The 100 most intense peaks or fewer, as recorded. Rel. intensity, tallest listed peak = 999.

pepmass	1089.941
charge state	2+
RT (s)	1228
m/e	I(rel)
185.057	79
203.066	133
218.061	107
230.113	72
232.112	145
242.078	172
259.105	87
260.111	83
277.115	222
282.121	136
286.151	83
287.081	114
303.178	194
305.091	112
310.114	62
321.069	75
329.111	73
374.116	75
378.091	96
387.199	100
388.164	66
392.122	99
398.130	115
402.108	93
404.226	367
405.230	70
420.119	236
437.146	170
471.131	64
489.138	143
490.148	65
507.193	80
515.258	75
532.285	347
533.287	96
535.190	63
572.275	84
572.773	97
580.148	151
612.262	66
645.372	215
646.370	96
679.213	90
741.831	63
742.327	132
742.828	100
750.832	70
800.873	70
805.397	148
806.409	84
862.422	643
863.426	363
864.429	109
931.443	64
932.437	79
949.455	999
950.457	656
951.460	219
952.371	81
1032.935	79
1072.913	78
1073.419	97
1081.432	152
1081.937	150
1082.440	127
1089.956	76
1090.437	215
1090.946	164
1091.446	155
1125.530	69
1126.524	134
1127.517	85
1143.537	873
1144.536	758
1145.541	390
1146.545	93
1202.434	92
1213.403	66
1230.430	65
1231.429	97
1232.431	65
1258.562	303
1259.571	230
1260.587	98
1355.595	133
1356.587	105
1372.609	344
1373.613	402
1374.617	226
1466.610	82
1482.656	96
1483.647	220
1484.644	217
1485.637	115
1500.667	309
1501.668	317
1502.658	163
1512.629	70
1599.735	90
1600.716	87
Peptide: DSGC[Carbamidomethyl]C[Carbamidomethyl]VQNDH[Carbamidomethyl]SGC[Carbamidomethyl]IQTQR, probability 0.90
Modifications: carbamidomethylation on C4, carbamidomethylation on C5, carbamidomethylation on H10 and carbamidomethylation on C13
Molecular formula: C81H131N31O34S3
Explained intensity: 79%
Bonds covered: 14 of 17
Source protein: Inactive rhomboid protein 2 (RHBDF2, Q6PJF5)
Position in protein: 496-513
Protein's organism: Homo sapiens
Measured neutral mass: 2177.867 Da
Order taken from the database: D1-S2, G3-C4, Q17-R18
Fragment annotation: 949.455 y8 | 1143.537 y9 | 1144.536 y9 13C | 950.457 y8 13C | 862.422 y7 | 1373.613 y11 13C | 1145.541 y9 13C2 | 404.226 y3 | 863.426 y7 13C | 532.285 y4 | 1372.609 y11 | 1501.668 y12 13C | 1500.667 y12 | 1258.562 y10 | 420.119 b4 | 1259.571 y10 13C | 1374.617 y11 13C2 | 1483.647 y12-NH3 | 951.460 y8 13C2 | 1484.644 y12-NH3 13C | 645.372 y5 | 303.178 y2 | 242.078 b3-H2O | 1081.432 p-NH3++ | 580.148 b5 | 1081.937 p-NH3++ 13C | 805.397 y6 | 282.121 int. H[Carbamidomethyl]S | 203.066 b2 | 742.327 y12-NH3++ | 1082.440 p-NH3++ 13C2 | 1485.637 y12-NH3 13C2 | 287.081 int. SGC[Carbamidomethyl]-H2O | 305.091 int. SGC[Carbamidomethyl] | 864.429 y7 13C2 | 218.061 int. GC[Carbamidomethyl] | 387.199 y3-NH3 | 742.828 y12-NH3++ 13C | 392.122 a4 | 1231.429 b10 13C | 572.773 y9++ 13C | 378.091 int. GC[Carbamidomethyl]C[Carbamidomethyl] | 1482.656 y12-H2O | 646.370 y5 13C | 533.287 y4 13C | 1146.545 y9 13C3 | 402.108 b4-H2O | 1202.434 a10 | 679.213 b6 | 1599.735 y13 | 572.275 y9++ | 286.151 y2-NH3 | 185.057 b2-H2O | 932.437 y8-NH3 | 321.069 int. C[Carbamidomethyl]C[Carbamidomethyl] | 515.258 y4-NH3 | 230.113 int. QT | 750.832 y12++ | 405.230 y3 13C | 1125.530 y9-H2O | 388.164 int. C[Carbamidomethyl]VQ | 1213.403 b10-NH3 | 1230.430 b10 | 1232.431 b10 13C2 | 931.443 y8-H2O | 741.831 y12-H2O++ | 310.114 int. DH[Carbamidomethyl]

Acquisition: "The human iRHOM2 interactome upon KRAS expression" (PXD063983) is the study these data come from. Sample species: Homo sapiens. Sample conditions: material: cells (anti-HA immunoprecipitate); genotype: HA-iRhom2 wild type; treatment: KRAS G12V expression; medium: DMEM high glucose with 10% FBS; extract: anti-HA pull-down, on-bead tryptic digest. Digestion enzyme: trypsin. Fragment spectra were generated by HCD and measured on Q Exactive.